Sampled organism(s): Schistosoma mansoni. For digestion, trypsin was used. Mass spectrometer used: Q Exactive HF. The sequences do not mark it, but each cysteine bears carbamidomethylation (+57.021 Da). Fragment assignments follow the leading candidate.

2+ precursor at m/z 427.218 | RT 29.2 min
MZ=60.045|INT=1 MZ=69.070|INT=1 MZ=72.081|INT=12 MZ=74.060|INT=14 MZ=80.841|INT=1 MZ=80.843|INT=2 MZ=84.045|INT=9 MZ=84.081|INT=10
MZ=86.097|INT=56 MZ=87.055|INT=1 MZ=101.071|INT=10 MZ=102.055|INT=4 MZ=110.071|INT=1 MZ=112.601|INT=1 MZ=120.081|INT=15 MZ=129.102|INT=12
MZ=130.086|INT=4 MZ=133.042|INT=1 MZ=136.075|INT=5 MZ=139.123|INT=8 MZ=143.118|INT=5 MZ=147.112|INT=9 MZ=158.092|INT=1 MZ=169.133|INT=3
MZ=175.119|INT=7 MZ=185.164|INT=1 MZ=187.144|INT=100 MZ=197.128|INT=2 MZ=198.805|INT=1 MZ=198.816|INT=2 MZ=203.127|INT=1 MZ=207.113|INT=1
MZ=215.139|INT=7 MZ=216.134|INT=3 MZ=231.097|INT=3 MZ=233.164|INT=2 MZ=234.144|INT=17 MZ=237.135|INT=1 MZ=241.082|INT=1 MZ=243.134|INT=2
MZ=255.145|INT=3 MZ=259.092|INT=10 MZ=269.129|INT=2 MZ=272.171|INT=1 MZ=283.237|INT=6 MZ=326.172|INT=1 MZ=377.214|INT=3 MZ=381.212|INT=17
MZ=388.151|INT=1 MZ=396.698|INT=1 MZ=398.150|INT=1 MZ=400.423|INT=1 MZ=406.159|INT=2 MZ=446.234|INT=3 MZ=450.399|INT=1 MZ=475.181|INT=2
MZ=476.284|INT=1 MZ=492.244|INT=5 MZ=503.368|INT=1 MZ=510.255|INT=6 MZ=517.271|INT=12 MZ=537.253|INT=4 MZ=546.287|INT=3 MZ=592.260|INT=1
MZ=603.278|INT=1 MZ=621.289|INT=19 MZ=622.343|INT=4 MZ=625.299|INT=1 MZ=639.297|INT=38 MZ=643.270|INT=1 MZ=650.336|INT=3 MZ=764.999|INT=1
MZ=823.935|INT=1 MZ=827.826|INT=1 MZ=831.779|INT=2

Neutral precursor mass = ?
The expression (m/z − 1.00728) × 2 evaluates to 852.421 Da.

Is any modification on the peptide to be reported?
No, nothing to report.

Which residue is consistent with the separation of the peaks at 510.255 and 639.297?
Observed 129.042, residue mass 129.043, matched to glutamate (E).

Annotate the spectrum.
147.112 (y1+ +K), 234.144 (y2+ +S), 381.212 (y3+ +F), 510.255 (y4+ +E), 639.297 (y5+ +E), 215.139 (b2+ +TI), 129.102 (y1-H2O+), 130.086 (y1-NH3+), 216.134 (y2-H2O+), 492.244 (y4-H2O+), 621.289 (y5-H2O+), 197.128 (b2-H2O+), 326.172 (b3-H2O+), 74.060 (a1+), 187.144 (a2+), 231.097 (int EE-CO), 241.082 (int EE-H2O), 243.134 (int IE), 259.092 (int EE), 388.151 (int EEF-H2O), 406.159 (int EEF), 60.045 (immonium S), 84.045 (immonium E-H2O), 84.081 (immonium K-NH3), 86.097 (immonium L/I), 102.055 (immonium E), 120.081 (immonium F)

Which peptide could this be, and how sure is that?
- TIEEFSK (0.99)

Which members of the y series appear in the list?
y1, y2, y3, y4 and y5.

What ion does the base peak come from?
At m/z 187.144 the ion is a2+, which denotes the first 2 residues (TI), charge 1+, minus CO.

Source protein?
Phosphoglycerate kinase (PGK, P41759), residues 318 to 324; number of other genes with the same peptide: 1.